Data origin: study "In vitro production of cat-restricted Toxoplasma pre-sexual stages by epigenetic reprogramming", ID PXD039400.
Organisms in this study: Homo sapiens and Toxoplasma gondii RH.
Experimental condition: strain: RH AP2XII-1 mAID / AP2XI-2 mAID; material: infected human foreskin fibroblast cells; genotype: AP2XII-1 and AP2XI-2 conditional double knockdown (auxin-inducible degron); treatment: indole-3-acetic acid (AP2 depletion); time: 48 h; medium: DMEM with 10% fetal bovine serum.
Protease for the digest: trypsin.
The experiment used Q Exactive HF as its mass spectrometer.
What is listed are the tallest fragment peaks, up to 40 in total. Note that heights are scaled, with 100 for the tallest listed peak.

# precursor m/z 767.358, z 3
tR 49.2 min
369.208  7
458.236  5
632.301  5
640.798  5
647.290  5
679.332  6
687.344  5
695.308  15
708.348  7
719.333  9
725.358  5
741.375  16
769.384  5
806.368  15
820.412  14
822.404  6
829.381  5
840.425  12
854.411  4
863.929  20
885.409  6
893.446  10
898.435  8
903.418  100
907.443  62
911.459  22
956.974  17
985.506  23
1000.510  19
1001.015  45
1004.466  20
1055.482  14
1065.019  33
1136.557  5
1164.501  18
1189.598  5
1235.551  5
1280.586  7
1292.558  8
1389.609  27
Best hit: PAAGGASVTGAAPGAC[Carbamidomethyl]TPSSSSPGER (confidence 90%)
Modifications: carbamidomethylation on C16; Formula: C92H150N30O37S; Theoretical neutral mass: 2299.0499 Da; Backbone bonds with an ion: 11 of 25; Protein: Putative eIF4-gamma/eIF5/eIF2b-epsilon carboxy-terminal domain protein (BN1205_100380, B9PJ24); Protein positions: 334-359; Protein's organism: Toxoplasma gondii; Measured neutral mass: 2299.052 Da; Residues whose order the peaks leave open: P1-G10, G14-A15, P23-R26
Fragment annotation: {"458.236": "y(4)", "632.301": "y(6)", "719.333": "y(7)", "806.368": "y(8)", "903.418": "y(9)", "1004.466": "y(10)", "1164.501": "y(11)", "1292.558": "y(13)", "1389.609": "y(14)", "695.308": "y(14)++", "769.384": "b(10)", "840.425": "b(11)", "911.459": "b(12)", "885.409": "y(9)-H2O", "822.404": "b(11)-H2O", "893.446": "b(12)-H2O"}